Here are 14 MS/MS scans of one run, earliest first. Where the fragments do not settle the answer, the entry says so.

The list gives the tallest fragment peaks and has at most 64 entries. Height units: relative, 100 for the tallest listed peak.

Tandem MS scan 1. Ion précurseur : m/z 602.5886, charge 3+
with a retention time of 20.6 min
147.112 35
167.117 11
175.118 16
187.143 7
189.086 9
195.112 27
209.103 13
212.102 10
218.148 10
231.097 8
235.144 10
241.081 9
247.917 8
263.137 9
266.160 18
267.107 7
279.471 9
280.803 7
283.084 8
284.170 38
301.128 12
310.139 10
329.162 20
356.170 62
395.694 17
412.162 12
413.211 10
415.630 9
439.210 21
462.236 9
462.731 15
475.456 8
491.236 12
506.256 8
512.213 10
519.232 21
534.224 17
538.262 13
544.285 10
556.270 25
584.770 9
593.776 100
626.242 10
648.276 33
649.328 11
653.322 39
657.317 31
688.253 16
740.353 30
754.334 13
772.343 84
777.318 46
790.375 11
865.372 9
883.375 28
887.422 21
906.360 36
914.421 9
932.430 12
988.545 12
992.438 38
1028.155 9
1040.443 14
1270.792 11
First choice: FAHYEEEQDTE[Methyl]EHK (strong)
Chemical formula: C78H108N20O30 | Error: -5.6 ppm | Cleavages seen: 11 of 13 | Neutral mass: 1804.744 Da
Ions assigned:
147.112,y1
209.103,internal AH
266.160,y2-18
267.107,internal EH
284.170,y2
301.128,internal HY
329.162,y5(2+)
356.170,b3
413.211,y3
491.236,a4
519.232,b4
538.262,y4-18
556.270,y4
648.276,b5
657.317,y5
754.334,y6-18
772.343,y6
777.318,b6
883.375,y7-17
906.360,b7

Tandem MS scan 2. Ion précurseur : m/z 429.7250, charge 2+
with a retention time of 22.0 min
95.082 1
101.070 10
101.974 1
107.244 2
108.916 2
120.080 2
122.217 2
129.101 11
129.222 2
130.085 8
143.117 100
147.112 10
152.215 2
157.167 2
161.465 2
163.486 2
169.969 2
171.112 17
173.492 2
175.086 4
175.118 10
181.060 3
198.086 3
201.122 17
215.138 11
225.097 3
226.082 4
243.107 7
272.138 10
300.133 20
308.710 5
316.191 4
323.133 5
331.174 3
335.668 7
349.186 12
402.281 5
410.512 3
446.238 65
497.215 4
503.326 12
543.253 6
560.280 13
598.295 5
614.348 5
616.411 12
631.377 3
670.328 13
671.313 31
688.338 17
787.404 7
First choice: AVQNPW[Oxidation]K (moderate)
Neutral mass: 857.435 Da
Ions assigned:
101.070,immonium Q
129.101,y1-18
130.085,y1-17
143.117,a2
147.112,y1
171.112,b2
243.107,internal QN
272.138,internal PW[Oxidation]-28
300.133,internal PW[Oxidation]
331.174,y2-18
349.186,y2
446.238,y3
543.253,y4-17
560.280,y4
671.313,y5-17
688.338,y5
787.404,y6

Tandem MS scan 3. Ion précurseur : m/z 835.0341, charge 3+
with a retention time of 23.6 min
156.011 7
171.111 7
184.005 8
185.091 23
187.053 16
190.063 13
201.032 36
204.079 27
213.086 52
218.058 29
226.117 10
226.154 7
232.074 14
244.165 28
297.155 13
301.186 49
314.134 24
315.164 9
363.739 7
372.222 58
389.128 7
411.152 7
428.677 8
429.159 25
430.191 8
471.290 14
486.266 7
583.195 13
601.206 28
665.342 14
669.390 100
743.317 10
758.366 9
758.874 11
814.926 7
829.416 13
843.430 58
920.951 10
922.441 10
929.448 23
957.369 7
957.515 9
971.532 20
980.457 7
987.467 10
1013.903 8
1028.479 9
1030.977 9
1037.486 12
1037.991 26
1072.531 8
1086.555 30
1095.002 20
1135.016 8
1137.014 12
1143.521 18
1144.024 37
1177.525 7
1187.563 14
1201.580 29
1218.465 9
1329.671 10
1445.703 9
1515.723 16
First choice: GC[Carbamidomethyl]PDTDGDGIADKDDKC[Propionamide]PTVAGPK (moderate)
Neutral mass: 2502.080 Da
Ions assigned:
171.111,internal GI
185.091,internal PD-28
190.063,a2
213.086,internal PD
218.058,b2
226.117,internal AGP
226.154,y2-18
244.165,y2
301.186,y3
314.134,internal PDT
315.164,internal ADK
372.222,y4
389.128,internal DTDG
429.159,internal PDTD
430.191,internal ADKD
471.290,y5
486.266,y9(2+)
601.206,internal PDTDGD
665.342,y12(2+)
669.390,y7
758.366,y14(2+)
758.874,y14(2+)+i
843.430,y8
929.448,y18(2+)
971.532,y9
1028.479,y20-18(2+)
1037.486,y20(2+)
1037.991,y20(2+)+i
1086.555,y10
1095.002,y21(2+)
1135.016,y22-17(2+)
1143.521,y22(2+)
1144.024,y22(2+)+i
1201.580,y11
1329.671,y12

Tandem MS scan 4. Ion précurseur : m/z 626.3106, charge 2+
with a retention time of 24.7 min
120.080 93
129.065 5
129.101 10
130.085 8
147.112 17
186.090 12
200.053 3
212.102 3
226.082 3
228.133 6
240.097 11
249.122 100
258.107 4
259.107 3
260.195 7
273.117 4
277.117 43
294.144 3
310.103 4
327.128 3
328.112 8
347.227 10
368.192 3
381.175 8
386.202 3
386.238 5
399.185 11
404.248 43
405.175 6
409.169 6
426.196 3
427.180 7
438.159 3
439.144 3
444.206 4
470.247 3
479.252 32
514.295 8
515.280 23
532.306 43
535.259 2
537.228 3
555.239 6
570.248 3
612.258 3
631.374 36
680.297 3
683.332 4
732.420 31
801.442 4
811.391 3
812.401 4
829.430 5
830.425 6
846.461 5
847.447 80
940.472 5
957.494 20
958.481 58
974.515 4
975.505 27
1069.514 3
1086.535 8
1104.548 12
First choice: FEQN[Deamidated]TVQGSIK (very strong)
Chemical formula: C54H86N14O20 | Error: -6.1 ppm | Cleavages seen: 10 of 10 | Neutral mass: 1250.607 Da
Ions assigned:
120.080,immonium F
129.101,y1-18
130.085,y1-17
147.112,y1
228.133,internal VQ
240.097,internal EQ-18
249.122,a2
258.107,internal EQ
259.107,b2-18
260.195,y2
273.117,internal QGS
277.117,b2
347.227,y3
386.202,internal TVQG
386.238,y4-18
404.248,y4
405.175,b3
444.206,internal QN[Deamidated]TV
479.252,y9-18(2+)
514.295,y5-18
515.280,y5-17
532.306,y5
631.374,y6
732.420,y7
829.430,y8-18
830.425,y8-17
847.447,y8
957.494,y9-18
958.481,y9-17
975.505,y9
1086.535,y10-18
1104.548,y10

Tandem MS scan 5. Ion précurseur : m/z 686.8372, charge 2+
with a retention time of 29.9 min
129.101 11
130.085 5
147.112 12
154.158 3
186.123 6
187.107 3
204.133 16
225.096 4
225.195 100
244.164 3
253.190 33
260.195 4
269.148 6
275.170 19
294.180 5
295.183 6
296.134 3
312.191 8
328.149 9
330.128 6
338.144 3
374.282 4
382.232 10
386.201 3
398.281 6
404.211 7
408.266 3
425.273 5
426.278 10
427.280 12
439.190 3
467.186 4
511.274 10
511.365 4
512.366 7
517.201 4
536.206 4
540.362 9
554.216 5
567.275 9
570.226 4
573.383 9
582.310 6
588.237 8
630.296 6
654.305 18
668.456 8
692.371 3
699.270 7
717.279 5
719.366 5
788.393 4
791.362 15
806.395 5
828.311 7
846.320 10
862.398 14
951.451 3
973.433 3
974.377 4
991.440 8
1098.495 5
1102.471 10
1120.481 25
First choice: [Delta:H(2)C(2)]-LLEEAHSYEAGK (moderate)
Neutral mass: 1371.660 Da
Ions assigned:
129.101,y1-18
130.085,y1-17
147.112,y1
186.123,y2-18
187.107,y2-17
204.133,y2
225.096,internal HS
225.195,a2
253.190,b2
275.170,y3
296.134,internal AHS
330.128,internal EEA
338.144,internal EAH
382.232,b3
386.201,y4-18
404.211,y4
467.186,internal EEAH
511.274,b4
517.201,internal HSYE
567.275,y5
582.310,b5
654.305,y6
719.366,b6
788.393,b7-18
791.362,y7
806.395,b7
862.398,y8
951.451,b8-18
973.433,y9-18
991.440,y9
1098.495,b9
1102.471,y10-18
1120.481,y10

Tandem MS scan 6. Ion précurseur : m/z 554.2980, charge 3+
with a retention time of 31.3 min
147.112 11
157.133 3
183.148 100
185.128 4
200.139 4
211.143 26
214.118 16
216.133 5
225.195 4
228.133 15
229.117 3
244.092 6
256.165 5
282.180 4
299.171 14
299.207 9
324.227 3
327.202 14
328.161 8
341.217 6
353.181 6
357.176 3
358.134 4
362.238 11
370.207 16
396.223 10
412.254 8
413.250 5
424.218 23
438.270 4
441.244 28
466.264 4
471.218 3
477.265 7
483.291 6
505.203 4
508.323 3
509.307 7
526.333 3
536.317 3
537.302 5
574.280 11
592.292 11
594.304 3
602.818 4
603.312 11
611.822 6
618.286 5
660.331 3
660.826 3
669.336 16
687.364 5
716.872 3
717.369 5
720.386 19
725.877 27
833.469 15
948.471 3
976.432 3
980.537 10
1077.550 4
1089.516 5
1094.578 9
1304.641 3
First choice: [Delta:H(2)C(2)]-ALLDQNFIKDDSKK (strong)
Error: -6.6 ppm | Cleavages seen: 11 of 13 | Neutral mass: 1659.872 Da
Ions assigned:
147.112,y1
183.148,a2
211.143,b2
216.133,internal SK
229.117,internal LD
244.092,internal DQ
324.227,b3
357.176,internal LDQ
358.134,internal DQN
362.238,y3
471.218,internal LDQN
477.265,y4
505.203,internal DQNF
574.280,y5-18
592.292,y5
602.818,y10-18(2+)
603.312,y10-17(2+)
611.822,y10(2+)
660.331,y11-18(2+)
660.826,y11-17(2+)
669.336,y11(2+)
716.872,y12-18(2+)
717.369,y12-17(2+)
720.386,y6
725.877,y12(2+)
833.469,y7
980.537,y8
1077.550,y9-17
1094.578,y9

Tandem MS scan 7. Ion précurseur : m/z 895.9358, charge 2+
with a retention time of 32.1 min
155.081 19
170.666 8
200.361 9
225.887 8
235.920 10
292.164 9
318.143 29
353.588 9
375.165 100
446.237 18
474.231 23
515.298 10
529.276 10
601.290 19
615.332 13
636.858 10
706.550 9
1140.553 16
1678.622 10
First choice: [Delta:H(2)C(2)]-AGYGVITGGGPGIM[Oxidation]EAGNK (very weak) or [Delta:H(2)C(2)]-AGYGVITGGGP[Oxidation]GIMEAGNK (very weak)
Neutral mass: 1789.857 Da
Ions assigned for the leading candidate:
155.081,b2
318.143,b3
375.165,b4
446.237,a5
474.231,b5
601.290,y6-64

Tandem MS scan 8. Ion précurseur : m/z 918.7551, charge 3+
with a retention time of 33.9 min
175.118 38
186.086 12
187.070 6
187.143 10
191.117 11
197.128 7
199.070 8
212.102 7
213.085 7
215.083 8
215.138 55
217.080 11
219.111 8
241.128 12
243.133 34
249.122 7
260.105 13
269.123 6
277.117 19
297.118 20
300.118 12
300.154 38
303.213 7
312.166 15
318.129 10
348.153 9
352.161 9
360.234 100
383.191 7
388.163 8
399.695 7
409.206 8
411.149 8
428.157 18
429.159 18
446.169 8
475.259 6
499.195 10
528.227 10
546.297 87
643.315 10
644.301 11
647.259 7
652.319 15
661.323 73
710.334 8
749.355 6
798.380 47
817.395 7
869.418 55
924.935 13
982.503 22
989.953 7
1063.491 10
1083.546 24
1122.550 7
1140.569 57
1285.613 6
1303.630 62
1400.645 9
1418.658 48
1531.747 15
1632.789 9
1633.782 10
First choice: IEGAGMAFESETIDYGTIAHN[Deamidated]ADGKR (very strong)
Chemical formula: C117H180N32O43S | Error: -6.1 ppm | Cleavages seen: 18 of 25 | Neutral mass: 2753.243 Da
Ions assigned:
175.118,y1
186.086,internal GAG
187.070,internal EG
191.117,internal AF-28
199.070,internal ES-18
215.138,a2
217.080,internal ES
219.111,internal AF
243.133,b2
249.122,internal FE-28
260.105,internal AGM
277.117,internal FE
300.118,internal SET-18
300.154,b3
303.213,y2
318.129,internal SET
348.153,internal AFE
360.234,y3
399.695,y7(2+)
475.259,y4
546.297,y5
643.315,y6-18
644.301,y6-17
652.319,y12(2+)
661.323,y6
798.380,y7
869.418,y8
924.935,y17(2+)
982.503,y9
1083.546,y10
1122.550,y11-18
1140.569,y11
1285.613,y12-18
1303.630,y12
1400.645,y13-18
1418.658,y13
1531.747,y14
1632.789,y15
1633.782,y15+i

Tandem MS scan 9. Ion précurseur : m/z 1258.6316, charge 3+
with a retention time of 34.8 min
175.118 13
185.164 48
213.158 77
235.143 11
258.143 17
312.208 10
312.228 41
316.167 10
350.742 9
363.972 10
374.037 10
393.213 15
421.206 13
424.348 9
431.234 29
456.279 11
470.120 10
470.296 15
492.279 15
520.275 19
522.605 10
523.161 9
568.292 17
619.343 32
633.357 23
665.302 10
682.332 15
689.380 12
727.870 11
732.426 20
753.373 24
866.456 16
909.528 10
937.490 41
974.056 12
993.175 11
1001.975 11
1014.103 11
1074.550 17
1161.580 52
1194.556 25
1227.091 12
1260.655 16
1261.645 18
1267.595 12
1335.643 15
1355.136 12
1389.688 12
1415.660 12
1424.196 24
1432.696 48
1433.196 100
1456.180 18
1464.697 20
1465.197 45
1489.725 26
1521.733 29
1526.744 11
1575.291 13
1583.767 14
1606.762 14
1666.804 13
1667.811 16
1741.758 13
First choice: IVVYSGILPVTQDESGLATVM[Oxidation]GHEVSHALANHGAQR as its M+1 isotope (weak) or IVVYSGILPVTQ[Deamidated]DESGLATVM[Oxidation]GHEVSHALANHGAQR (weak)
Neutral mass: 3772.873 Da (M+1 peak)
Ions assigned for the leading candidate:
175.118,y1
185.164,a2
213.158,b2
258.143,internal SGI
312.228,b3
421.206,internal YSGI
431.234,y4
568.292,y5
619.343,b6
665.302,y6-17
682.332,y6
732.426,b7
753.373,y7
866.456,y8
937.490,y9
1074.550,y10
1161.580,y11
1260.655,y12
1389.688,y13
1432.696,y28-64(2+)
1433.196,y28-64(2+)+i
1456.180,y28-17(2+)
1464.697,y28(2+)
1465.197,y28(2+)+i
1526.744,y14
1583.767,y15
1666.804,y16-64
1667.811,y16-64+i

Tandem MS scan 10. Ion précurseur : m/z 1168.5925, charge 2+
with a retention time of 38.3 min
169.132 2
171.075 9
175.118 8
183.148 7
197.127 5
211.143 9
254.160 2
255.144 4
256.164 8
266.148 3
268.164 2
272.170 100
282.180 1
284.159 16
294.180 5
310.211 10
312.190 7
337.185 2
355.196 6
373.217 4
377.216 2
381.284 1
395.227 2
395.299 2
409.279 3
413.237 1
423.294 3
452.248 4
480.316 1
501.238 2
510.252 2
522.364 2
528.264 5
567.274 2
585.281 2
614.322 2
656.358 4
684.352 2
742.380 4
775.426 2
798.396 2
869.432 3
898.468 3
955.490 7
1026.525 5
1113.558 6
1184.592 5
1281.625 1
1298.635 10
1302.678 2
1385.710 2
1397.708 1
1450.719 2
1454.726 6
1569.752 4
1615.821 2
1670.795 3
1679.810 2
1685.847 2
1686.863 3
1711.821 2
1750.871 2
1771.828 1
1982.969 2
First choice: [Acetyl]-AGIAPLTTDGVNASAGGVQINDPR (strong)
Chemical formula: C98H162N30O36 | Error: -2.7 ppm | Cleavages seen: 19 of 23 | Neutral mass: 2335.170 Da
Ions assigned:
171.075,b2
175.118,y1
183.148,internal PL-28
211.143,internal PL
254.160,y2-18
255.144,y2-17
256.164,a3
266.148,b3-18
272.170,y2
282.180,internal IAP
284.159,b3
294.180,internal PLT-18
312.190,internal PLT
337.185,b4-18
355.196,b4
413.237,internal PLTT
452.248,b5
501.238,y4
528.264,internal PLTTD
585.281,internal PLTTDG
614.322,y5
742.380,y6
898.468,y8
955.490,y9
1026.525,y10
1113.558,y11
1184.592,y12
1298.635,y13
1397.708,y14
1454.726,y15
1569.752,y16
1670.795,y17

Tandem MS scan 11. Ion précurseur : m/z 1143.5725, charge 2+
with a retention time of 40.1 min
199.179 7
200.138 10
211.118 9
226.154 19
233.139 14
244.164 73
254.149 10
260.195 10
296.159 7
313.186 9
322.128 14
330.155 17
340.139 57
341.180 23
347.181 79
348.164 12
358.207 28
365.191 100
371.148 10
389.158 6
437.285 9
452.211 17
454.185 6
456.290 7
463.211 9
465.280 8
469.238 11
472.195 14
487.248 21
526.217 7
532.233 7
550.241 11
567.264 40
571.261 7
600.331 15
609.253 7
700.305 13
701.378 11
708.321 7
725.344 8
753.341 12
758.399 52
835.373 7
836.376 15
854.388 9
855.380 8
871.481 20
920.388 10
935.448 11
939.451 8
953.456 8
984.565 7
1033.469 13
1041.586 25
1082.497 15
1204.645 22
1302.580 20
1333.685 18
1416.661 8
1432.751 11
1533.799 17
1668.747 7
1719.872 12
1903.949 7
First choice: NLHW[Oxidation]WTVEYGLIGTIENPK (strong)
Chemical formula: C107H156N26O30 | Error: -7.7 ppm | Cleavages seen: 15 of 18 | Neutral mass: 2285.130 Da
Ions assigned:
200.138,a2
226.154,y2-18
244.164,y2
340.139,internal HW[Oxidation]
341.180,y3-17
347.181,b3-18
348.164,b3-17
358.207,y3
365.191,b3
389.158,internal W[Oxidation]W
469.238,y4-18
487.248,y4
526.217,internal HW[Oxidation]W
550.241,b4-17
567.264,b4
600.331,y5
701.378,y6
725.344,a5
753.341,b5
758.399,y7
836.376,b6-18
854.388,b6
871.481,y8
935.448,b7-18
953.456,b7
984.565,y9
1041.586,y10
1082.497,b8
1204.645,y11
1302.580,b10
1333.685,y12
1432.751,y13
1533.799,y14
1719.872,y15
1903.949,y16-18

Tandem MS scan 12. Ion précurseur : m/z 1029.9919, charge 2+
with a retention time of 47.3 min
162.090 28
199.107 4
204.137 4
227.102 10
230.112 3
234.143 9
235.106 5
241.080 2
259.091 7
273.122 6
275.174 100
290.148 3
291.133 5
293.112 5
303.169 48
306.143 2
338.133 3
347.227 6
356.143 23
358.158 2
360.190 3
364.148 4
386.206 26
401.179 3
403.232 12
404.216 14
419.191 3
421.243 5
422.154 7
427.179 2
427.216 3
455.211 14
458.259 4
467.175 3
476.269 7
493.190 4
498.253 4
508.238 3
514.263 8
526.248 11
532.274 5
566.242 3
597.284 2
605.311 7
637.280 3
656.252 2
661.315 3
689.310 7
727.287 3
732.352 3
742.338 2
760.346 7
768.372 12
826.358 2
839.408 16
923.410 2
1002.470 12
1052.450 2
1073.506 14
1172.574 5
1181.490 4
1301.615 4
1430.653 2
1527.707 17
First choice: [Delta:H(2)C(2)]-LYTQPEEVAYAYEELSK (strong)
Error: -6.8 ppm | Cleavages seen: 14 of 16 | Neutral mass: 2057.969 Da
Ions assigned:
199.107,internal PE-28
227.102,internal PE
230.112,internal TQ
234.143,y2
235.106,internal AY
241.080,internal EE-18
259.091,internal EE
275.174,a2
293.112,internal YE
303.169,b2
306.143,internal AYA
338.133,internal PEE-18
347.227,y3
356.143,internal PEE
358.158,internal EEV
364.148,internal AYE
386.206,b3-18
404.216,b3
422.154,internal YEE
455.211,internal PEEV
458.259,y4-18
476.269,y4
493.190,internal AYEE
514.263,b4-18
526.248,internal PEEVA
532.274,b4
605.311,y5
689.310,internal PEEVAY
768.372,y6
839.408,y7
1002.470,y8
1073.506,y9
1172.574,y10
1301.615,y11
1430.653,y12
1527.707,y13

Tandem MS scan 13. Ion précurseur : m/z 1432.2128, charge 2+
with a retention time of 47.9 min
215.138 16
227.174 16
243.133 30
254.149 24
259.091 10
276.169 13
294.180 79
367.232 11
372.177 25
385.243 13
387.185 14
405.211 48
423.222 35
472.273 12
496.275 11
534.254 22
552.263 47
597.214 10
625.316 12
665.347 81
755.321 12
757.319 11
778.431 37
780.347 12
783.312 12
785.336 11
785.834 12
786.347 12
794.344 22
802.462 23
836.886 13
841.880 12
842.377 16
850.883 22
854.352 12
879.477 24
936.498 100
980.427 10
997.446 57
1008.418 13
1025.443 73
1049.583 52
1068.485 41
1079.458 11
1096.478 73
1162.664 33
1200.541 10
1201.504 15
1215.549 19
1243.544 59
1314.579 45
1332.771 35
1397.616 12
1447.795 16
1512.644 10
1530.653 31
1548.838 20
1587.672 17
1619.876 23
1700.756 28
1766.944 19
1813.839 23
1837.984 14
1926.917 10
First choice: IESGLNC[Carbamidomethyl]GGHAFATDGLLLGTILEEFK as its M+1 isotope (very strong)
Chemical formula: C127H200N32O41S | Cleavages seen: 18 of 26 | Neutral mass: 2862.411 Da (M+1 peak)
Ions assigned:
215.138,a2
227.174,internal LL
243.133,b2
259.091,internal EE
276.169,y2-18
294.180,y2
372.177,internal LEE
385.243,internal LLGT
387.185,b4
405.211,y3-18
423.222,y3
534.254,y4-18
552.263,y4
665.347,y5
757.319,b7-17
778.431,y6
785.336,b16-18(2+)
785.834,b16-17(2+)
794.344,b16(2+)
841.880,b17-18(2+)
842.377,b17-17(2+)
850.883,b17(2+)
879.477,y7
936.498,y8
997.446,a10
1008.418,b10-17
1025.443,b10
1049.583,y9
1068.485,a11
1079.458,b11-17
1096.478,b11
1162.664,y10
1215.549,a12
1243.544,b12
1314.579,b13
1332.771,y12
1397.616,b14-18
1447.795,y13
1512.644,b15-18
1530.653,b15
1548.838,y14
1587.672,b16
1619.876,y15
1700.756,b17
1766.944,y16
1813.839,b18
1837.984,y17
1926.917,b19

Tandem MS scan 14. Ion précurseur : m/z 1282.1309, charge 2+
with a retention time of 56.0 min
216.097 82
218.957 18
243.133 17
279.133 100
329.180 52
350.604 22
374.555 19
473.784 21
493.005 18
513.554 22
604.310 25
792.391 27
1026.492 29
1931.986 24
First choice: TNILEGIEFYQNLFSSTFYFK as its M+2 isotope (strong)
Chemical formula: C123H173N25O35 | Cleavages seen: 5 of 20 | Neutral mass: 2562.247 Da (M+2 peak)
Ions assigned:
216.097,b2
243.133,internal LE
329.180,b3
604.310,y4
792.391,y6
1026.492,y8

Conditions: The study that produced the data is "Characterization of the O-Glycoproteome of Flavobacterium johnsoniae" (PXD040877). The material is from Flavobacterium johnsoniae UW101. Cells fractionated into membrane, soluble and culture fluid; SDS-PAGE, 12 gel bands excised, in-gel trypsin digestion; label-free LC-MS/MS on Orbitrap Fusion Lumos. Experimental condition: strain: UW101; material: soluble fraction; extract: SDS-PAGE gel bands, trypsin digest. Peptides were produced with trypsin as the protease. The instrument in this experiment was Orbitrap Fusion Lumos.